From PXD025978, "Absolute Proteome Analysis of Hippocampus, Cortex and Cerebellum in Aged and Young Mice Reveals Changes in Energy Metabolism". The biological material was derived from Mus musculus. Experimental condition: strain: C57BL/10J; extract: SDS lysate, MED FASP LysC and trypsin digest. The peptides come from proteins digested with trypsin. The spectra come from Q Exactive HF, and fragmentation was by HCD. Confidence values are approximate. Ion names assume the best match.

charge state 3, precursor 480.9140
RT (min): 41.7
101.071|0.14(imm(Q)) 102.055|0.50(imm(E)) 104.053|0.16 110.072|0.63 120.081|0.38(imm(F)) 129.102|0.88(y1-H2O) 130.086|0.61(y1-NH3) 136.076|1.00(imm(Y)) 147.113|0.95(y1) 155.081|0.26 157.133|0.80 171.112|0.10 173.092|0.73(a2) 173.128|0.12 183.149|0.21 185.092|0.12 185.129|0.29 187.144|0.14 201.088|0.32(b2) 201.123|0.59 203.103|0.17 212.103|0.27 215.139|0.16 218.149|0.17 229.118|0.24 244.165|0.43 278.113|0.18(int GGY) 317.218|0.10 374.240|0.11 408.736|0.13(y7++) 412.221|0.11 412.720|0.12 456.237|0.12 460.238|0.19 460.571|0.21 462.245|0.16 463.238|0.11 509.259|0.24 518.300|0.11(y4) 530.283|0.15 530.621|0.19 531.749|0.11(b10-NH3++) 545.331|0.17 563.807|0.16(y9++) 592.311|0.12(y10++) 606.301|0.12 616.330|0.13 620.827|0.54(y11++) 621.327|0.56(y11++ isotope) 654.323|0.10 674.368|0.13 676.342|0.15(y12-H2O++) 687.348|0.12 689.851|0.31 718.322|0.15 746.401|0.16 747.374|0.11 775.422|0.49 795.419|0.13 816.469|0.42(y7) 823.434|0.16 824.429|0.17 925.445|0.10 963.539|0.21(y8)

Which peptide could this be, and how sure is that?
1. AEGGYFGQIRNTK [99%]